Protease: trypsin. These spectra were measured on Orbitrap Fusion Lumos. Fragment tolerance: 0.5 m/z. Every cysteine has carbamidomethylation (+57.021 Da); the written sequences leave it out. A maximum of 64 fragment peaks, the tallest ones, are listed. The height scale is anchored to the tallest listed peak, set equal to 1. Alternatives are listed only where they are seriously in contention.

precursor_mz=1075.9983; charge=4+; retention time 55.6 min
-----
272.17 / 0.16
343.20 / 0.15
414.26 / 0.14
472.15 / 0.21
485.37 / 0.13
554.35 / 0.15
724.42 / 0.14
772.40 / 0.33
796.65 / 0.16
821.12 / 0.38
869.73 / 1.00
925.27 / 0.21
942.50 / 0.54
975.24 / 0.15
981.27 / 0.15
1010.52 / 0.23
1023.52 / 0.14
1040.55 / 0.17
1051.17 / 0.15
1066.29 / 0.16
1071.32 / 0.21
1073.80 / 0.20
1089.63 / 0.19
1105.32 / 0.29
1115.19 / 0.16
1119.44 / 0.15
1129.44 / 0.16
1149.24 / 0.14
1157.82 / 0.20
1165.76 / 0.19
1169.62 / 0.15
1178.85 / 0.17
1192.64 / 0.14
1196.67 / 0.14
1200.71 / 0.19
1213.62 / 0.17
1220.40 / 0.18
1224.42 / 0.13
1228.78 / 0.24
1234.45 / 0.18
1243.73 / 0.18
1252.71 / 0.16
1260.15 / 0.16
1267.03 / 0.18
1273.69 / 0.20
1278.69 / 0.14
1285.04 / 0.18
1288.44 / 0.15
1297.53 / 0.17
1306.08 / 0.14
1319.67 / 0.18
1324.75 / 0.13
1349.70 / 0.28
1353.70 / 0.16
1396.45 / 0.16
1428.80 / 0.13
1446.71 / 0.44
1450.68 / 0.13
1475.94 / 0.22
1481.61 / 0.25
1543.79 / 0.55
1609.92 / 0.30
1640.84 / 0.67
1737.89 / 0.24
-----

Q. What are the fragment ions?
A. {"y8": 942.50, "y9 +F": 1089.63, "y10 +Y": 1252.71, "y11 +P": 1349.70, "y12 +P": 1446.71, "y13 +P": 1543.79, "y13++": 772.40, "y14 +P": 1640.84, "y14++": 821.12, "y15 +P": 1737.89, "y15++": 869.73, "y19++": 1105.32, "y25++": 1475.94, "y28++ +PGN": 1609.92, "y28+++": 1073.80, "b3 +AAE": 272.17, "b4 +A": 343.20, "b5 +A": 414.26, "b7-H2O": 554.35, "b24-H2O++": 1273.69, "b6 or b10++": 485.37, "y31+++ or b13-NH3": 1220.40}

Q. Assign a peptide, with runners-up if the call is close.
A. AAEAAASAYYNPGNPHNVYMPMDQPPPPPYFPPEDKKTQ (99%)

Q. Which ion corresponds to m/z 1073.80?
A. You are looking at y28+++ at m/z 1073.80, which corresponds to the last 28 residues (PGNPHNVYMPMDQPPPPPYFPPEDKKTQ), charge 3+.

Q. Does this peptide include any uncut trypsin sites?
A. Missed after K36 and K37; count 2.

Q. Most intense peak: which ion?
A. Assignment for m/z 869.73: y15++, i.e. the last 15 residues (PPPPPYFPPEDKKTQ), charge 2+.